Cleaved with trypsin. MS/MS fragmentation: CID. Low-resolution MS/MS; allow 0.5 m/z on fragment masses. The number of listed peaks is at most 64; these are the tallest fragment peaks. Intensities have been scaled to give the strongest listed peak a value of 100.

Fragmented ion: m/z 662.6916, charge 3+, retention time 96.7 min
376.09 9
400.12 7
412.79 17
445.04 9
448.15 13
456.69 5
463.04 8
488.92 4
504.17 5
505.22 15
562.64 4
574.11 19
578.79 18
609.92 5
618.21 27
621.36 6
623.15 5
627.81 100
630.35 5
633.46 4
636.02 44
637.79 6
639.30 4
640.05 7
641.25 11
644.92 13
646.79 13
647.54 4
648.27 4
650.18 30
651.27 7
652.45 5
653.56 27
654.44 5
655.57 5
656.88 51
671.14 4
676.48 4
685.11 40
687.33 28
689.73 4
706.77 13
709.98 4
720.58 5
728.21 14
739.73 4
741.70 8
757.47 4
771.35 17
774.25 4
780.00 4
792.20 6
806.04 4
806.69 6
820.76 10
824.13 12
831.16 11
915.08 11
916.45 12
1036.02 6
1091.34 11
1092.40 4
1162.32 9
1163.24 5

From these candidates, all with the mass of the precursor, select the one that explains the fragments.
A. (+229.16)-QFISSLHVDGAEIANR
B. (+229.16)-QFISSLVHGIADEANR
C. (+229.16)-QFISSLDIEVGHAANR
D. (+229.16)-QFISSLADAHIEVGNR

Answer: D

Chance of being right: 99%
Fragment ions:
412.79 y7^2
445.04 y4
448.15 y8^2
505.22 b2
574.11 y5
618.21 b3
641.25 y12^2 or b10-H2O^2
650.18 b10^2
656.88 p-H2O^3
685.11 y13^2
687.33 y6
706.77 b11^2
741.70 y14^2
771.35 b12^2
774.25 b5-H2O
792.20 b5
820.76 b13^2
824.13 y7
1091.34 b8
1092.40 b8 M+1
1162.32 b9
1163.24 b9 M+1